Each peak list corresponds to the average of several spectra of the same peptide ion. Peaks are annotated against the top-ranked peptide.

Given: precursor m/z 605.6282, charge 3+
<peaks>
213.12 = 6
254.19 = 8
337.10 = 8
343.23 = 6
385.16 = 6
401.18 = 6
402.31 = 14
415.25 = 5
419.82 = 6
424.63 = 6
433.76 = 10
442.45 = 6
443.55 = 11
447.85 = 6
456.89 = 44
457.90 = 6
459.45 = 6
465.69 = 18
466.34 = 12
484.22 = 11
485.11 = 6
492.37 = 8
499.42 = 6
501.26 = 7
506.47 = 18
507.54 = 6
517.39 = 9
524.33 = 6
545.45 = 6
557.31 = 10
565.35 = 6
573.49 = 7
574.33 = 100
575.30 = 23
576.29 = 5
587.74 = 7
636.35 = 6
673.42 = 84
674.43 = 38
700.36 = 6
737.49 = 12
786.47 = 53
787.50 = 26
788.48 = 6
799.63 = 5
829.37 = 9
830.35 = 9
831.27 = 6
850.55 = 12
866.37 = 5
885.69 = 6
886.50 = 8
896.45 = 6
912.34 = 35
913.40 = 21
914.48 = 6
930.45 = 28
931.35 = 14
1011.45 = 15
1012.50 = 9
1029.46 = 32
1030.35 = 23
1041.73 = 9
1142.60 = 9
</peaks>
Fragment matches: y3+ at 402.31, y4+ at 517.39, y5+ at 574.33, y6+ at 673.42, y7+ at 786.47, y8+ at 885.69, y8++ at 443.55, b4+ at 484.22, b6+ at 700.36, b7+ at 829.37, b7++ at 415.25, b8+ at 930.45, b8++ at 465.69, b9+ at 1029.46, b10+ at 1142.60, y5-NH3+ at 557.31, b8-H2O++ at 456.89, b9-H2O+ at 1011.45, b9-H2O++ at 506.47, y5+ iso1 at 575.30, y6+ iso1 at 674.43, y7+ iso1 at 787.50, b8+ iso1 at 931.35, b9-H2O+ iso1 at 1012.50, b9+ iso1 at 1030.35
Candidates, best first:
1. M(ox)QAHSEETVIVGDNLR (near certain)
Mods: oxidation on M1; Chemical formula: C74H123N23O28S; Backbone bonds with an ion: 9 of 15; Source protein: Ribonucleotide monophosphatase NagD (nagD, P0AF24); Position in protein: 189-204

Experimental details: The sample was obtained from Escherichia coli. Peptides were fragmented with HCD. The fragment scans are low resolution (about ±0.5 m/z).